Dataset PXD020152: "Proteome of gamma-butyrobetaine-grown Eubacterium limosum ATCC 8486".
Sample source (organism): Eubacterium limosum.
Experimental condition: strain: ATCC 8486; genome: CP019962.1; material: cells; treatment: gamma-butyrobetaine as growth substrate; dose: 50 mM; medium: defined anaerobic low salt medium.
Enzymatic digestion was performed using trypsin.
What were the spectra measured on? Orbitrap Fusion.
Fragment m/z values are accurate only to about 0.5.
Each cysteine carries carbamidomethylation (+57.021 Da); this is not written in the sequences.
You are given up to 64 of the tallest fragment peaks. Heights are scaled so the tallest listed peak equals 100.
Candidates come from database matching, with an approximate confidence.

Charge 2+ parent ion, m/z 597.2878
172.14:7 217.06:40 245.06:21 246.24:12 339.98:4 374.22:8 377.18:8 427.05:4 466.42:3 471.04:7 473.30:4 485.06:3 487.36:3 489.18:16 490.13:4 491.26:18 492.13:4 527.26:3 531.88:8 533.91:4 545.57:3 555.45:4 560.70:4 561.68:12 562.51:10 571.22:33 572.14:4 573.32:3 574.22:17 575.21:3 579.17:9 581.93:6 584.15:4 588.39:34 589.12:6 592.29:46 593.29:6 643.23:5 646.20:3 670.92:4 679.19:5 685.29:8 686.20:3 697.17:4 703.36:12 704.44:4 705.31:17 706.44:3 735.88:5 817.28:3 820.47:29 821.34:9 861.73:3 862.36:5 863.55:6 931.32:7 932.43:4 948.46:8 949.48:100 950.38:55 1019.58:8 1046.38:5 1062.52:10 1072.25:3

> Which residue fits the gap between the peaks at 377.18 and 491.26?
It works out to 114.08, which fits asparagine (N) (residue mass 114.04).

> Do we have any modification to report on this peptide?
No.

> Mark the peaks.
y8 = 949.48 | y8 13C = 950.38 | y5 = 592.29 | a2 = 217.06 | parent-H2O 2+ = 588.39 | y7 = 820.47 | b2 = 245.06 | y4 = 491.26 | y6 = 705.31 | y5-H2O or a5 = 574.22 | b4 = 489.18 | b6 = 703.36 | y9 = 1062.52 | y7 13C = 821.34 | b3 = 374.22 | y9 2+ = 531.88 | b8 = 948.46 | b6-H2O = 685.29 | b9 = 1019.58 | y3 = 377.18 | y5 13C = 593.29 | b6 13C = 704.44 | b4 13C = 490.13 | y4 13C = 492.13 | y4-H2O = 473.30 | b7 = 817.28 | y6 13C = 706.44 | b6-H2O 13C = 686.20

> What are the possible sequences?
MIEDITNMAR
ID confidence: near certain, 99%

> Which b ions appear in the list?
b2, b3, b4, b6, b7, b8 and b9.